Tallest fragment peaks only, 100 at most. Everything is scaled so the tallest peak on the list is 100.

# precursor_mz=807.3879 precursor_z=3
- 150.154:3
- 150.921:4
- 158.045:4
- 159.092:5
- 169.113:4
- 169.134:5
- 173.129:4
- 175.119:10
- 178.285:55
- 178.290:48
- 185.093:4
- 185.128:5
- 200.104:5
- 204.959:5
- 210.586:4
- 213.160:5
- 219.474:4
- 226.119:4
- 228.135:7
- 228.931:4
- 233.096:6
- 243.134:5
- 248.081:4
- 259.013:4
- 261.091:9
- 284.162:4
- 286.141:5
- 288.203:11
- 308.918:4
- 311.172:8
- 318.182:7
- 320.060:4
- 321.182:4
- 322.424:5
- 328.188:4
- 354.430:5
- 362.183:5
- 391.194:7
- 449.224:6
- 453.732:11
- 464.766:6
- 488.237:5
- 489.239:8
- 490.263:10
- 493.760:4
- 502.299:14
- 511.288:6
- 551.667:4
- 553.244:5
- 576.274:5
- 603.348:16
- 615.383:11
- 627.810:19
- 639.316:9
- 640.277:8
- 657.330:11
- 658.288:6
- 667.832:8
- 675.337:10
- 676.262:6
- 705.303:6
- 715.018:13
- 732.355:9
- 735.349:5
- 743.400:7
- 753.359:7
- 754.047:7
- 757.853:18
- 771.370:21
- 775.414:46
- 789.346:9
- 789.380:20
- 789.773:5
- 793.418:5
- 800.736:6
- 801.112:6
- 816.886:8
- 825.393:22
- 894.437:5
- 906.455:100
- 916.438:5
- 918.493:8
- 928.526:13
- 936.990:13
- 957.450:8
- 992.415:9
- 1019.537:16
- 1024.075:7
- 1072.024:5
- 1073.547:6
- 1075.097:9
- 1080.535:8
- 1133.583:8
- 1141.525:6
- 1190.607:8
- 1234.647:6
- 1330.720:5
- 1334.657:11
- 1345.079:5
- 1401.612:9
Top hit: EMPVNSIWEGSGNIMC[Carbamidomethyl]LDVLR
Assignment confidence: high, 99%
Runners-up: none found
PTMs: carbamidomethylation on C16; Molecular formula: C103H166N28O33S3; Calculated mass: 2419.1334 Da; Bond coverage: 15 of 20; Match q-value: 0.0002; Source protein: Putative acyl-CoA dehydrogenase AidB (aidB, P33224); Measured neutral mass: 2419.142 Da
Peaks accounted for: y(1) (175.119); y(2) (288.203); y(4) (502.299); y(5) (615.383); y(6) (775.414); y(7) (906.455); y(7)^2+ (453.732); y(8) (1019.537); y(9) (1133.583); y(10) (1190.607); y(11)^2+ (639.316); y(12) (1334.657); y(12)^2+ (667.832); y(13)^2+ (732.355); y(14)^2+ (825.393); y(19)^2+ (1080.535); b(2) (261.091); b(6) (658.288); b(7) (771.370); b(8) (957.450); b(13) (1401.612); y(14)-17^2+ (816.886); y(19)-17^2+ (1072.024); b(5)-18 (553.244); b(6)-18 (640.277); b(7)-18 (753.359); a(2) (233.096); int VL (213.160); int NI (228.135); int PVN (311.172); int LDV (328.188); int PVNSI (511.288); immonium W (159.092)

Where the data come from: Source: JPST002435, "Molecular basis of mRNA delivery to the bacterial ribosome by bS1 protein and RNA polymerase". The specimen is from Escherichia coli. Enzymatic digestion was performed using trypsin. Fragmentation was carried out by HCD, with Orbitrap Fusion Lumos as the instrument.